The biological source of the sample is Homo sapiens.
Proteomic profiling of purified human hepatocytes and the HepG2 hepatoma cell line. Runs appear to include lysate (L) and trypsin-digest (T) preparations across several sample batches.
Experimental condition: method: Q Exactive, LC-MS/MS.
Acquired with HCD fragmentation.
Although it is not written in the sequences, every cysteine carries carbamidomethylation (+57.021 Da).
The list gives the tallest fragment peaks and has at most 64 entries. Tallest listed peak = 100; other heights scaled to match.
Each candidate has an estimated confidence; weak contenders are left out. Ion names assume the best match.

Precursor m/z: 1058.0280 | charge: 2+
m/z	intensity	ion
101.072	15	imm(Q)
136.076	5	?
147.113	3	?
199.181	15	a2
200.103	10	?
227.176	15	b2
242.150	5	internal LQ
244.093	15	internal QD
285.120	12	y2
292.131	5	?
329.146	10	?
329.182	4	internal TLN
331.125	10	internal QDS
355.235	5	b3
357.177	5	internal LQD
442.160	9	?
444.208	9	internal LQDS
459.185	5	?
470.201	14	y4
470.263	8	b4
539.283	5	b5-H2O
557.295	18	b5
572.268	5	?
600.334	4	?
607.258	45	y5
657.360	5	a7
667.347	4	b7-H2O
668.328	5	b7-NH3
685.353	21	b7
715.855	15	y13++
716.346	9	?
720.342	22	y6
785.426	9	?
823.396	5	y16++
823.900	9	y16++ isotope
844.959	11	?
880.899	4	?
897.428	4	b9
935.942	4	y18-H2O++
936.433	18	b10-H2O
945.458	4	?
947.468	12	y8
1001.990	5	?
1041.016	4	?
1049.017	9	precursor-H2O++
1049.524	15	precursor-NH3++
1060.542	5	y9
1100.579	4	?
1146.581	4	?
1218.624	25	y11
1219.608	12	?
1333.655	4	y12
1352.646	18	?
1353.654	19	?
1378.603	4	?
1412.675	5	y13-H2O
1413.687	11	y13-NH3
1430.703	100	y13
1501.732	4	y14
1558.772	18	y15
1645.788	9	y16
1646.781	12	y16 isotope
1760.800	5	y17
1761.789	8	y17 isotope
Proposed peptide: LLQDSGAPDGTLNIIHGQHE 0.99
Modifications: none; Calculated monoisotopic mass: 2114.0392 Da; Precursor mass error: +1.0 ppm; Explained intensity: 77%